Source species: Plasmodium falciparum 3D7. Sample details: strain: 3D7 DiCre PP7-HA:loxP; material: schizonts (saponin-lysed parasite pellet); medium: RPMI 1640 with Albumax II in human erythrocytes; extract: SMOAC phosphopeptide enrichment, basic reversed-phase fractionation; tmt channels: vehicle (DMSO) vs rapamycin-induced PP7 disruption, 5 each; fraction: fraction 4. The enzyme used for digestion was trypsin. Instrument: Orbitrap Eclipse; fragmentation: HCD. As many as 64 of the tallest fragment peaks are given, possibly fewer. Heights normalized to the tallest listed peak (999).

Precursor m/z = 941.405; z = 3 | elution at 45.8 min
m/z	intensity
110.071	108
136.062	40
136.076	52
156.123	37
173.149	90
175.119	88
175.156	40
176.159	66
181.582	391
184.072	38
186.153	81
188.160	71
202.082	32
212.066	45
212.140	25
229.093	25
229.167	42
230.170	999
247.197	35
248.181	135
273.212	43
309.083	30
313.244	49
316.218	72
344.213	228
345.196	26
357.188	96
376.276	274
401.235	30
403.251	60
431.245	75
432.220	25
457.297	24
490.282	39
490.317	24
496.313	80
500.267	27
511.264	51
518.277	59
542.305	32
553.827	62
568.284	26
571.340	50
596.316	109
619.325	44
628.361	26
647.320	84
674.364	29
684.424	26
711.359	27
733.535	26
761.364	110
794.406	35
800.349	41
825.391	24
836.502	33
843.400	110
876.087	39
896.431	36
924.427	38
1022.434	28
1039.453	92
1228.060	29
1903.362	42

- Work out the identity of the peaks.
  y1 +K(tmt) 376.276; y2 +K(tmt) 733.535; y4^2 +EE 496.313; y5^2 +D 553.827; b1 +(tmt)-N 344.213; b2 +S 431.245; b3 +S 518.277; b4 +E 647.320; b5 +N 761.364; b6 +Y 924.427; b7 +D 1039.453; y8-H3PO4^2 674.364; y11-H3PO4^2 843.400; b3-H2O 500.267; b7-NH3 1022.434; a1 316.218; a2 403.251; a3 490.282; a4 619.325; a6 896.431; imm. Y 136.076; intact tag 230.170

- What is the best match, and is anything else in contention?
  (tmt)-NSSENYDNGS(ph)GS(ph)DDEEK(tmt)K(tmt) (99%)

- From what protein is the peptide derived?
  Uncharacterized protein (PF3D7_0822900, Q8IB63), residues 166 to 183.

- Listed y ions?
  y1, y2, y4 and y5.

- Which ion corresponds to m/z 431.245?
  m/z 431.245 is labelled b2, which refers to the first 2 residues (NS), charge 1+.

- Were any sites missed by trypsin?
  Yes; the enzyme missed 1, after K17.